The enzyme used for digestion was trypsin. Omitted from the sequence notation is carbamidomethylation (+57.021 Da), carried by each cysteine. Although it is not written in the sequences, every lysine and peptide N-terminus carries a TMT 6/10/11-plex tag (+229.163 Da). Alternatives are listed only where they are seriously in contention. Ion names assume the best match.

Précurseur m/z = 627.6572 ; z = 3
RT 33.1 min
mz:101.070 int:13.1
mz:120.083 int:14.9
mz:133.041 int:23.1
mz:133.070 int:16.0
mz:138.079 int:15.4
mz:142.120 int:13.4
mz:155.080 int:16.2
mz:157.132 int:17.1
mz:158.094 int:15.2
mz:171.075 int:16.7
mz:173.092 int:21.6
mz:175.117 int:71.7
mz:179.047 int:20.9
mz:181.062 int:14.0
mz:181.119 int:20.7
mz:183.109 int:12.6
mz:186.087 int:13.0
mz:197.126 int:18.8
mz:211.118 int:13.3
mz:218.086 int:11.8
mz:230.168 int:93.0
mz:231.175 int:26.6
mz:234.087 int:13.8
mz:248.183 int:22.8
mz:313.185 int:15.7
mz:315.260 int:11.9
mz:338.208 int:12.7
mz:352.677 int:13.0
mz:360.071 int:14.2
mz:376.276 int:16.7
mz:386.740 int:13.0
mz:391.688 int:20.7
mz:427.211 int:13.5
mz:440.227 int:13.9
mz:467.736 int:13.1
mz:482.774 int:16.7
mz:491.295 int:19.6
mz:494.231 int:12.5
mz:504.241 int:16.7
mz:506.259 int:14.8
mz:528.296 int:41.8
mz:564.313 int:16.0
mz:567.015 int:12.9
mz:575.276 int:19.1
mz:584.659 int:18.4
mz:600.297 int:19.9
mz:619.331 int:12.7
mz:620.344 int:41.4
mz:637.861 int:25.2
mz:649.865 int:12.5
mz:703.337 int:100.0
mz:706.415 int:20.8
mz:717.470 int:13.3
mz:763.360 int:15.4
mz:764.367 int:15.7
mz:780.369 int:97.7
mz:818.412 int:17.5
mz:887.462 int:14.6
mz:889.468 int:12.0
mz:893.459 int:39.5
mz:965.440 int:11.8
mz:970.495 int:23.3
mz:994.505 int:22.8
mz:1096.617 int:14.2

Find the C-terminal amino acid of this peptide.
K = lysine.

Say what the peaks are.
m/z 376.276: y1
m/z 491.295: y2
m/z 620.344: y3
m/z 780.369: y4
m/z 893.459: y5
m/z 994.505: y6
m/z 504.241: b2
m/z 575.276: b3
m/z 703.337: b4
m/z 887.462: b6
m/z 763.360: y4-NH3
m/z 970.495: b7-H2O
m/z 313.185: int(AQL)
m/z 101.070: Imm-Q
m/z 133.041: Imm-C(cam)
m/z 230.168: whole tag

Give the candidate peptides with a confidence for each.
NCAQLATLCEDK
How sure: 0.99
Alternative assignments: n/a